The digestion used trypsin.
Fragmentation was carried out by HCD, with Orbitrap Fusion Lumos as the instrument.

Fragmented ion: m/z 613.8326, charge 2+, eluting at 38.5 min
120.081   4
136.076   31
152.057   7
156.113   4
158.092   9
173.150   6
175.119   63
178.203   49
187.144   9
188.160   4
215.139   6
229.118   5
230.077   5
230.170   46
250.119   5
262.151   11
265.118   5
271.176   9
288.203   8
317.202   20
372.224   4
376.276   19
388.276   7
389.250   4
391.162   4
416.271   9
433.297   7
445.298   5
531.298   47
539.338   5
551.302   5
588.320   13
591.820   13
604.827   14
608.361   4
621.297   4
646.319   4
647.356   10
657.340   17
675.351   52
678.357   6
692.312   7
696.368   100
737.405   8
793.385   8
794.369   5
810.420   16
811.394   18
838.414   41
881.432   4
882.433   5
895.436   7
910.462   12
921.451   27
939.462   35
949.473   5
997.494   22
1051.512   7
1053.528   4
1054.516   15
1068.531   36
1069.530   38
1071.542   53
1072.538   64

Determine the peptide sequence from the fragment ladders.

Precursor neutral mass is 1225.651 Da (m/z 613.8326, charge state 2+).

y series, C-terminal end first, starting from the mass of water plus a proton (19.018):
y1 175.119: +156.101 = R
y2 288.203: +113.084 = L/I
y3 389.250: +101.047 = T
y(n) 696.368: +307.118 = a gap that fits C(+57.02) + F (order open)
y(n) 811.394: +115.026 = D
y(n) 910.462: +99.068 = V
Remainder from the last y ion to MH+: 316.20 = S with the terminal +229.16

Here is the b series, read from the N-terminus and starting from a proton (1.007):
b1 317.202: +316.195 = S with the terminal +229.16
b2 416.271: +99.069 = V
b3 531.298: +115.027 = D
b4 588.320: +57.022 = G
b5 675.351: +87.031 = S
b6 838.414: +163.063 = Y
b7 939.462: +101.048 = T
From the end of the b ladder to the whole peptide (MH+, less water): 269.19 = a gap that fits L/I + R (order open)

The matched peptide is (+229.16)-SVDGSYTIR, calculated mass 1225.651 Da. The steps do not tell L from I, so the letters chosen there are not shown by the ladders.

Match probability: 99%
Ions assigned:
* 136.076 = Imm-Y
* 158.092 = y1-NH3
* 175.119 = y1
* 187.144 = internal TI-CO
* 215.139 = internal TI
* 230.170 = cleaved tag
* 265.118 = internal YT
* 271.176 = y2-NH3
* 288.203 = y2
* 317.202 = b1
* 372.224 = y3-NH3
* 388.276 = a2
* 389.250 = y3
* 416.271 = b2
* 531.298 = b3
* 588.320 = b4
* 604.827 = precursor-H2O 2+
* 647.356 = a5
* 657.340 = b5-H2O
* 675.351 = b5
* 678.357 = y6-H2O
* 696.368 = y6
* 793.385 = y7-H2O
* 794.369 = y7-NH3
* 810.420 = a6
* 811.394 = y7
* 838.414 = b6
* 910.462 = y8
* 921.451 = b7-H2O
* 939.462 = b7